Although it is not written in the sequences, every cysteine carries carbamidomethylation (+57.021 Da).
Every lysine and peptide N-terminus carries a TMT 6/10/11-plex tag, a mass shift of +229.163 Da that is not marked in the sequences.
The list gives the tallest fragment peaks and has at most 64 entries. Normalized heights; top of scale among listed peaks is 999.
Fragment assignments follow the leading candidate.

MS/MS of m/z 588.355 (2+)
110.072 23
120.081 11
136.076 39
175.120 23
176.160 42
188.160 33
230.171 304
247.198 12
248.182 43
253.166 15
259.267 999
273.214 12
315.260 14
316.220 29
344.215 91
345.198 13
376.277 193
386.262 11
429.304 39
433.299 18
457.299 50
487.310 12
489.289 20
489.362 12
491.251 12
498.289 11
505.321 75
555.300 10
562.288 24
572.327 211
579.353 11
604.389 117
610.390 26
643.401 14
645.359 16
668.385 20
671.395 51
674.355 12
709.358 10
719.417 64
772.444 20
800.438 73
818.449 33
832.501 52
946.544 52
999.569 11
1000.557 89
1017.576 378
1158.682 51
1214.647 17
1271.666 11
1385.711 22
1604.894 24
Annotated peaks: cleaved tag = 230.171, a1 = 315.260, y1 = 376.277, a3 = 429.304, b3 = 457.299, y2-H2O = 487.310, y2 = 505.321, b4 = 572.327, prec-H2O(2+) = 579.353, y3 = 604.389, a5 = 643.401, b5 = 671.395, y4 = 719.417, a6 = 772.444, b6 = 800.438
Likeliest peptide: IGGDVEK (fairly confident)
Modifications: only the fixed ones | Elemental formula: C46[13C]8H92N10[15N]2O16 | Monoisotopic mass: 1174.6963 Da | Explained intensity: 35% | Organism: Bacillus subtilis

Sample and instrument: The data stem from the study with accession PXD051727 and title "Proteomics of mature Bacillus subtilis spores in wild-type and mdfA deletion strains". Organism(s): Bacillus subtilis PY79. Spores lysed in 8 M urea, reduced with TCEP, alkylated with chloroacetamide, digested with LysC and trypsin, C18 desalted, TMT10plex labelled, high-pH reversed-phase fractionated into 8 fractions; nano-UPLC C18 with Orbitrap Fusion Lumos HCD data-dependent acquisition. The sample: strain: PY79; material: mature spores; extract: high pH reversed-phase peptide fraction; fraction: 3. Proteins were digested with trypsin.